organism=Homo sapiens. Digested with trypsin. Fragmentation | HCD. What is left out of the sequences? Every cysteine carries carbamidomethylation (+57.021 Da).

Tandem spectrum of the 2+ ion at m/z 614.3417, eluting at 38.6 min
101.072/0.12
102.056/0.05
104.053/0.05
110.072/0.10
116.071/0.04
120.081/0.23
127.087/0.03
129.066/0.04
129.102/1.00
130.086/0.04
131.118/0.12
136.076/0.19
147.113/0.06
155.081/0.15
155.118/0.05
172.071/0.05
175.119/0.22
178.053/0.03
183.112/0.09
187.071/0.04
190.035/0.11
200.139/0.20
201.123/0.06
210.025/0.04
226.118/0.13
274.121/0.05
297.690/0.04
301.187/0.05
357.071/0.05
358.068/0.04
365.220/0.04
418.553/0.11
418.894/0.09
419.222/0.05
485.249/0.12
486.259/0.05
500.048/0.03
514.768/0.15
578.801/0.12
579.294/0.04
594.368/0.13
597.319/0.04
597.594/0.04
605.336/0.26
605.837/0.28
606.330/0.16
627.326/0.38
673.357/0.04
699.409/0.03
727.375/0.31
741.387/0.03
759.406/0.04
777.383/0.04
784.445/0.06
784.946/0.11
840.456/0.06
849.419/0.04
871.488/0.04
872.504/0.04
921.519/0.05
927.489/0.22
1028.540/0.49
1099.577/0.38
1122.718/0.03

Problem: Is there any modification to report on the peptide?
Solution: No modification to report.

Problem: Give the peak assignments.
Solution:
y1 +R	175.119
y3 +FY	485.249
y5 +LE	727.375
y6 +I	840.456
y7 +S	927.489
y8 +T	1028.540
y8²⁺	514.768
y9 +A	1099.577
b2 +KA	200.139
b3 +T	301.187
b2-NH3	183.112
precursor-H2O²⁺	605.336
internal-SI	201.123
immonium E	102.056
immonium F	120.081
immonium Y	136.076
precursor-H2O²⁺ isotope	605.837

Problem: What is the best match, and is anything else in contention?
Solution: KATSILEFYR, 99%

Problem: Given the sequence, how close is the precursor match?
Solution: The theoretical m/z is 614.3402, which gives an error of +2.4 ppm.